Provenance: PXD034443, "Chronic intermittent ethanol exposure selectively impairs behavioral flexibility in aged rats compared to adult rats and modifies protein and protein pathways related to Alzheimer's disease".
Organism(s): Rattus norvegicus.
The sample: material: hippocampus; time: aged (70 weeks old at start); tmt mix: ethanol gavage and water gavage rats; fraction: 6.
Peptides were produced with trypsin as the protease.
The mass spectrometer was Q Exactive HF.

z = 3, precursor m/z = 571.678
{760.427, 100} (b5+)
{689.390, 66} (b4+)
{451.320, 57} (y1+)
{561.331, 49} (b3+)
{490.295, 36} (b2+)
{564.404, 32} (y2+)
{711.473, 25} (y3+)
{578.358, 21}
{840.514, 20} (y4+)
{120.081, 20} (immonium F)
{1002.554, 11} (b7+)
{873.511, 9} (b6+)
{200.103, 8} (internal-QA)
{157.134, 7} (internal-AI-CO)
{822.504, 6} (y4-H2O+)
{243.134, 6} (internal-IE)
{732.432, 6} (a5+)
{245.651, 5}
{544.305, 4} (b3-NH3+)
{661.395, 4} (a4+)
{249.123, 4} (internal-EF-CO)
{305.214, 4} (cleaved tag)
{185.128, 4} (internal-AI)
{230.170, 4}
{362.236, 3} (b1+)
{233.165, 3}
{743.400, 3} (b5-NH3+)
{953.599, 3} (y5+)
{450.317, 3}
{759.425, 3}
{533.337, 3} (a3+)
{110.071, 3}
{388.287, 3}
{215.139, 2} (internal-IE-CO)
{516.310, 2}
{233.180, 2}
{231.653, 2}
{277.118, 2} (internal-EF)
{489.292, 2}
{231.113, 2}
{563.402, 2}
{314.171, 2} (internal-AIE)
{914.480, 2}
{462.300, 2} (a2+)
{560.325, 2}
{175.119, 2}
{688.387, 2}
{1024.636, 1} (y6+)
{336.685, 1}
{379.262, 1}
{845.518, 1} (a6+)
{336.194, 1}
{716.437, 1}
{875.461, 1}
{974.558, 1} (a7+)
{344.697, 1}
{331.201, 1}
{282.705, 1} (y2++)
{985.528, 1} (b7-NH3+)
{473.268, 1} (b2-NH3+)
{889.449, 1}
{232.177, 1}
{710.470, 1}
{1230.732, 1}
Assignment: [TMTpro]-GQAQAIEFLK[TMTpro]
Match probability: 99%
Elemental formula: C66[13C]14H131N15[15N]4O21
Protein match: CAP-Gly domain-containing linker protein 2 (Clip2, O55156)
Species: Rattus norvegicus
Order taken from the database: none